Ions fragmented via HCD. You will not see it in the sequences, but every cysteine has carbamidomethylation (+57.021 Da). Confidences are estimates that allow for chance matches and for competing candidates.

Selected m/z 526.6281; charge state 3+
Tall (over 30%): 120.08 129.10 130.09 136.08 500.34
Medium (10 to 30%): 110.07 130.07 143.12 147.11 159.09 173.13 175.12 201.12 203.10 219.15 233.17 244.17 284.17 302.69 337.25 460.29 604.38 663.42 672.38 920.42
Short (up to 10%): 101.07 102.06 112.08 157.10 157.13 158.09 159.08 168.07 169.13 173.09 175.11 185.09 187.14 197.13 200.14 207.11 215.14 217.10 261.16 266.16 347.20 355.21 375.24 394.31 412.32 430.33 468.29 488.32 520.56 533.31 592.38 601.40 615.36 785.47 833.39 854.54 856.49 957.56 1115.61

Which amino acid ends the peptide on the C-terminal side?
Lysine (K).

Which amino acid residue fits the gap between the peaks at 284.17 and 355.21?
They sit 71.04 apart, and that matches alanine (A) (residue mass 71.04).

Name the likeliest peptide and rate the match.
TTIFSATALGFLAHK 0.99

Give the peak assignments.
mz,ion
110.07,immonium H
120.08,immonium F
129.10,y1-18
130.09,y1-17
147.11,y1
175.11,a2
185.09,b2-18
203.10,b2
266.16,y2-18
284.17,y2
355.21,y3
468.29,y4
615.36,y5
672.38,y6
785.47,y7
856.49,y8
957.56,y9
1115.61,y11

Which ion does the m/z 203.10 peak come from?
m/z 203.10 is labelled b2, which refers to the first 2 residues (TT), charge 1+.

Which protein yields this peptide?
Amine oxidase [flavin-containing] B (MAOB, P27338), residues 499 to 513.

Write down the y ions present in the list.
y1, y2, y3, y4, y5, y6, y7, y8, y9 and y11.

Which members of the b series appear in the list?
b2.